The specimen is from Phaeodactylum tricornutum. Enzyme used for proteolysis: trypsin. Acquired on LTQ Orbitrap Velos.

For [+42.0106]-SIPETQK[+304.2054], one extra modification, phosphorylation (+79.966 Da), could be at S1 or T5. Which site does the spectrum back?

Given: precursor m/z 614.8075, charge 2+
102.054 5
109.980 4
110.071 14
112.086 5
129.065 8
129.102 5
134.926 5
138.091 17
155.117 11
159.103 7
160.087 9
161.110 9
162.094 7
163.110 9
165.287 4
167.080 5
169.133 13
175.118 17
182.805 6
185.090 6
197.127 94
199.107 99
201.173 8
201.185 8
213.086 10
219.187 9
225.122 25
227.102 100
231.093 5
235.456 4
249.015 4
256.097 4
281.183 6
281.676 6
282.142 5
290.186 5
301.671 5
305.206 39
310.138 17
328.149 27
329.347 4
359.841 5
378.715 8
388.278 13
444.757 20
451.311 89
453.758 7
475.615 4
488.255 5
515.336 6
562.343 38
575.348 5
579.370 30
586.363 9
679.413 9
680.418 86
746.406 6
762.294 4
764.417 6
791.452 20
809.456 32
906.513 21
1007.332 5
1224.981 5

The modification lies on S1, hence [+42.0106]-S[+79.9663]IPETQK[+304.2054]. The assignment to S1 agrees with y(3) at 680.418, y(4) at 809.456 and y(5) at 906.513, while the assignment to T5 does not.

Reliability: almost certain
Matched peaks: 451.311 y(1) | 680.418 y(3) | 562.343 y(2)-NH3 | 809.456 y(4) | 579.370 y(2) | 328.149 int. PET | 225.122 b(2)-H3PO4 | 906.513 y(5) | 444.757 y(5)-H2O 2+ | 791.452 y(4)-H2O | 310.138 int. PET-H2O | 453.758 y(5) 2+ | 102.054 imm. E